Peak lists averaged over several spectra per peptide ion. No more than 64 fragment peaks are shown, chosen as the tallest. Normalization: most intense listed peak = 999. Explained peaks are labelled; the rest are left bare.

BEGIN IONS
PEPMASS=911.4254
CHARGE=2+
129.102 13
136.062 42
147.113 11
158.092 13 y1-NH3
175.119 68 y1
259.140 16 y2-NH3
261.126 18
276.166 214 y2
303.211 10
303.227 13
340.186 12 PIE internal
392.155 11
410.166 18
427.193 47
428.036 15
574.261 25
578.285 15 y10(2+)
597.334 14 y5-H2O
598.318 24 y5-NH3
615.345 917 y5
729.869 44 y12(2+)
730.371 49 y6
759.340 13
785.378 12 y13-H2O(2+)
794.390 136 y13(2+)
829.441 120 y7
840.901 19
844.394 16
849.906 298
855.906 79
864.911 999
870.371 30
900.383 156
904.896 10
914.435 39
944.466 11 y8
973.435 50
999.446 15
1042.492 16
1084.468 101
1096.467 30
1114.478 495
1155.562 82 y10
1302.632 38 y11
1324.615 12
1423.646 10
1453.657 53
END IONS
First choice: M[Oxidation]SERFPNDVDPIETR, 0.99
Calculated mass: 1820.8363 Da
Bonds covered: 10 of 14
Protein match: Pyruvate dehydrogenase E1 component (aceE, P0AFG8)
Organism: Escherichia coli
Stretches of unproven order: M1-S2, P6-N7, P11-E13

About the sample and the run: Taxon: Escherichia coli. Spectra were acquired by HCD fragmentation.